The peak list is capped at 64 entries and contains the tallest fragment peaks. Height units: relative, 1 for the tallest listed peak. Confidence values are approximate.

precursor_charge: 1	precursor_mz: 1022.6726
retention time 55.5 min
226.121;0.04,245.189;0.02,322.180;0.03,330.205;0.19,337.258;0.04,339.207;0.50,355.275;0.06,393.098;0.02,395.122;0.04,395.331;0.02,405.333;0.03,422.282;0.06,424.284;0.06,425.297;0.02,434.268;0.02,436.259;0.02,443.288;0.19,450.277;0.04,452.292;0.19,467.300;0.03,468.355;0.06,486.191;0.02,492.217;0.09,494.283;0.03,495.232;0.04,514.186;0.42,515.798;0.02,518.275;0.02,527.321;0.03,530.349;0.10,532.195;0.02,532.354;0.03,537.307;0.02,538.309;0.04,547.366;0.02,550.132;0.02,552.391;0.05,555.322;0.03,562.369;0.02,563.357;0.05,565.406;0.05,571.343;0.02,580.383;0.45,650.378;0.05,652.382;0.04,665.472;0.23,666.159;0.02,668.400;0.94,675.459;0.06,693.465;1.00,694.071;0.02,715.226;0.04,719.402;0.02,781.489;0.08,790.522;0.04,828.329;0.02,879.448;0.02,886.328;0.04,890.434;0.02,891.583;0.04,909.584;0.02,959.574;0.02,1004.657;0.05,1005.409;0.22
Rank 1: KLIPQLPTL
Chance of being right: 0.99
Lower-ranked matches: n/a
Mods: none | Monoisotopic mass: 1021.6536 Da | Intensity explained: 69% | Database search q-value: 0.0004 | Measured neutral mass: 1021.665 Da | Order not shown by the fragments: K1-L2
Labelled peaks: y3 (330.205), y4 (443.288), y5 (571.343), y6 (668.400), y7 (781.489), b3 (355.275), b5 (580.383), b6 (693.465), b7 (790.522), b8 (891.583), y6-H2O (650.378), b5-H2O (562.369), b5-NH3 (563.357), b6-H2O (675.459), a5 (552.391), a6 (665.472), precursor-H2O (1004.657), PQ internal (226.121), IPQ internal (339.207), PQLP internal (436.259), LIPQ internal (452.292), PQLPT internal (537.307)

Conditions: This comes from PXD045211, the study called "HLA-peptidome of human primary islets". Sampled organism(s): Homo sapiens. Experimental condition: material: pancreatic islets; clinical group: non-diabetic donor; treatment: none (untreated); extract: HLA class I-bound peptides (W6/32 immunoprecipitation). There was no protease digestion in this experiment. Analysis was carried out on timsTOF SCP.